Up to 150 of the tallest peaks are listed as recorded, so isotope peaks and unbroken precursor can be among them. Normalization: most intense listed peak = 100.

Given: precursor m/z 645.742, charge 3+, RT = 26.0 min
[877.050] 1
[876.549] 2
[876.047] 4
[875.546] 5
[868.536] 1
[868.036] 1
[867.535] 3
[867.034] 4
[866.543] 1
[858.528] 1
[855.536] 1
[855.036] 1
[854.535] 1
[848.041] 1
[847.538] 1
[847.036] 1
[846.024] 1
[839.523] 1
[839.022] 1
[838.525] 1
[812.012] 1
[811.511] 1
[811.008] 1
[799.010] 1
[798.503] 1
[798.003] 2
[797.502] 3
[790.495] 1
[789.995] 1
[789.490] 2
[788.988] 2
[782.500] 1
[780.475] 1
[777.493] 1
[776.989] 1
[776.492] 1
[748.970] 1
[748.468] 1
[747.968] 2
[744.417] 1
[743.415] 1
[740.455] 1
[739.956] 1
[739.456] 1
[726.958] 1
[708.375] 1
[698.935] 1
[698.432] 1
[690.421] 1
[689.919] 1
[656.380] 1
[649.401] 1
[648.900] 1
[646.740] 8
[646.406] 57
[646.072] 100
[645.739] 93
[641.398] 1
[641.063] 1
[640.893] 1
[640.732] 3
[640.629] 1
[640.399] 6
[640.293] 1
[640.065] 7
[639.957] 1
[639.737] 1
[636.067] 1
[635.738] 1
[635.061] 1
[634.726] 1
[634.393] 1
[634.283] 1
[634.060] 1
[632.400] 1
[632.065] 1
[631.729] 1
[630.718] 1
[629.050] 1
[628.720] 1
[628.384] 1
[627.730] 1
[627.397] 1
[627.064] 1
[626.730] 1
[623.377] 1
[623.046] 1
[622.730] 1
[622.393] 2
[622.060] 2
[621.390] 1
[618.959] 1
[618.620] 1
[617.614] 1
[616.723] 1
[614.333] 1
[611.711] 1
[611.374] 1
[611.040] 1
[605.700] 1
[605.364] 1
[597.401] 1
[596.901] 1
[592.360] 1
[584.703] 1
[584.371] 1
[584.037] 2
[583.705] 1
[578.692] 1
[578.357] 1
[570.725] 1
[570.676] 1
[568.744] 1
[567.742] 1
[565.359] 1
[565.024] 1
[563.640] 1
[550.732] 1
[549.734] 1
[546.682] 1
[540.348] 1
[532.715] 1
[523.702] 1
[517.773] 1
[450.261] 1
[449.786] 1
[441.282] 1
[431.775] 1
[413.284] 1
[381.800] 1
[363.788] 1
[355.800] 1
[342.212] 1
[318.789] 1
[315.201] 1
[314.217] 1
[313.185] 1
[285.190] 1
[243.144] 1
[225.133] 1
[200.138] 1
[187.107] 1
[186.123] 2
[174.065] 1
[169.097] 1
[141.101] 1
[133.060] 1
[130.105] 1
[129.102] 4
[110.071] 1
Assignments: 187.107 (y2) | 315.201 (y3) | 656.380 (y6) | 743.415 (y7) | 450.261 (y8²⁺) | 592.360 (y10²⁺) | 648.900 (y11²⁺) | 698.432 (y12²⁺) | 747.968 (y13²⁺) | 797.502 (y14²⁺) | 847.036 (y15²⁺) | 565.024 (y15³⁺) | 875.546 (y16²⁺) | 584.037 (y16³⁺) | 626.730 (y17³⁺) | 186.123 (b2) | 243.144 (b3) | 342.212 (b4) | 441.282 (b5) | 540.348 (b6) | 596.901 (b11²⁺) | 811.008 (b15²⁺) | 689.919 (y12-NH3²⁺) | 739.456 (y13-NH3²⁺) | 788.988 (y14-NH3²⁺) | 838.525 (y15-NH3²⁺) | 867.034 (y16-NH3²⁺) | 169.097 (b2-NH3) | 225.133 (b3-H2O) | 866.543 (b16-NH3²⁺) | 314.217 (a4) | 413.284 (a5) | 639.737 (precursor-H2O³⁺) | 640.065 (precursor-NH3³⁺) | 645.739 (precursor³⁺) | 285.190 (internal KGV) | 565.359 (y15³⁺ 13C) | 584.371 (y16³⁺ 13C) | 584.703 (y16³⁺ 13C2) | 597.401 (b11²⁺ 13C) | 627.064 (y17³⁺ 13C) | 627.397 (y17³⁺ 13C2) | 627.730 (y17³⁺ 13C3) | 640.399 (precursor-NH3³⁺ 13C) | 640.732 (precursor-NH3³⁺ 13C2) | 641.063 (precursor-NH3³⁺ 13C3) | 646.072 (precursor³⁺ 13C) | 646.406 (precursor³⁺ 13C2) | 646.740 (precursor³⁺ 13C3) | 649.401 (y11²⁺ 13C) | 690.421 (y12-NH3²⁺ 13C) | 698.935 (y12²⁺ 13C) | 739.956 (y13-NH3²⁺ 13C) | 740.455 (y13-NH3²⁺ 13C2) | 744.417 (y7 13C) | 748.468 (y13²⁺ 13C) | 748.970 (y13²⁺ 13C2) | 789.490 (y14-NH3²⁺ 13C) | 789.995 (y14-NH3²⁺ 13C2) | 790.495 (y14-NH3²⁺ 13C3) | 798.003 (y14²⁺ 13C) | 798.503 (y14²⁺ 13C2) | 799.010 (y14²⁺ 13C3) | 811.511 (b15²⁺ 13C) | 812.012 (b15²⁺ 13C2) | 839.022 (y15-NH3²⁺ 13C) | 839.523 (y15-NH3²⁺ 13C2) | 847.538 (y15²⁺ 13C) | 848.041 (y15²⁺ 13C2) | 867.535 (y16-NH3²⁺ 13C) | 868.036 (y16-NH3²⁺ 13C2) | 868.536 (y16-NH3²⁺ 13C3) | 876.047 (y16²⁺ 13C) | 876.549 (y16²⁺ 13C2) | 877.050 (y16²⁺ 13C3)
Sequence: GKGVVVVIKRRSGQRKPA (prob. 0.99)
Modifications: none | Elemental formula: C84H155N31O21 | Calculated monoisotopic mass: 1934.2014 Da | Matched intensity: 92% | Backbone bonds with an ion: 13 of 17 | Source protein: Large ribosomal subunit protein eL28 (RPL28, P46779) | Position in protein: 57-74

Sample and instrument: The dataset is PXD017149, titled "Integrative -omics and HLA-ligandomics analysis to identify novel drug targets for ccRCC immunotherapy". Taxonomy: Homo sapiens. The sample: material: tumor tissue; clinical group: clear cell renal cell carcinoma; extract: HLA class II peptides (Tü39 and L243 immunoprecipitation). Proteolytic digestion was not part of the sample preparation. The fragmentation method was HCD, and the measurements were made on LTQ Orbitrap.